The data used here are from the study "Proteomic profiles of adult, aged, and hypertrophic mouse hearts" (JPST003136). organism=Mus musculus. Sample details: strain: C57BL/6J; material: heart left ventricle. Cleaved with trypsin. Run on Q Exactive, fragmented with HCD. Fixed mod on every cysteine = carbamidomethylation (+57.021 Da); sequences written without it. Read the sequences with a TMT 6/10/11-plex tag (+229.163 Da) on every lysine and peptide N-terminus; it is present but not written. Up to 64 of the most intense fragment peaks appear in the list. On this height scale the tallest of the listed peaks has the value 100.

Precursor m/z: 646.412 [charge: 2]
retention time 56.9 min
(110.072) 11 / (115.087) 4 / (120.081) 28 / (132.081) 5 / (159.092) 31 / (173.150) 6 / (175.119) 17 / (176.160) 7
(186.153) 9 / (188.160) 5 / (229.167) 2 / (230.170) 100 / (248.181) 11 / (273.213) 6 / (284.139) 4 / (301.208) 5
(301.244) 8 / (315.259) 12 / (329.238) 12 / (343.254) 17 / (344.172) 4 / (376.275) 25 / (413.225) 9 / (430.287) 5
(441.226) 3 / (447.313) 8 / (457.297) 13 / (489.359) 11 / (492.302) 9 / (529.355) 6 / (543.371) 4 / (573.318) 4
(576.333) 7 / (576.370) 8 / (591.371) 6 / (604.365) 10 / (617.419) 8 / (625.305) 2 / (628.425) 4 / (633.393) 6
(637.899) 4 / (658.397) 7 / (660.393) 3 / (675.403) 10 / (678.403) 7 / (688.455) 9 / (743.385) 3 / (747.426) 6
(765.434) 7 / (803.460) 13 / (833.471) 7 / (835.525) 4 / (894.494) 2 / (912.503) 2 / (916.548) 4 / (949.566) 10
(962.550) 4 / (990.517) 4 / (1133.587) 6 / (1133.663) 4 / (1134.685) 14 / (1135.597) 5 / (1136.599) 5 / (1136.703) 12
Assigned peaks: y1 (376.275), y2 (489.359), y3 (617.419), y4 (688.455), y5 (835.525), y6 (949.566), b1 (343.254), b2 (457.297), b3 (604.365), b4 (675.403), b5 (803.460), b6 (916.548), a1 (315.259), a3 (576.370), prec-17^2+ (637.899), immonium F (120.081), intact tag (230.170)
Interpretation: LNFAQLK
Confidence in the match: 0.99
Molecular formula: C55[13C]8H104N12[15N]2O14; Share of listed intensity explained: 47%; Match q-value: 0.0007; From protein: Medium-chain acyl-CoA ligase ACSF2, mitochondrial (Acsf2, Q8VCW8); Position in protein: 100-106; Organism: Mus musculus; Neutral mass: 1290.809 Da
Another precursor seems to contribute: VYVSSFWPQDYKPDTHR/4 at m/z 646.59, with y1 (175.119), y3 (413.225), b2 (492.302), b3 (591.371), y5 (625.305), b4 (678.403), b5 (765.434), b6 (912.503)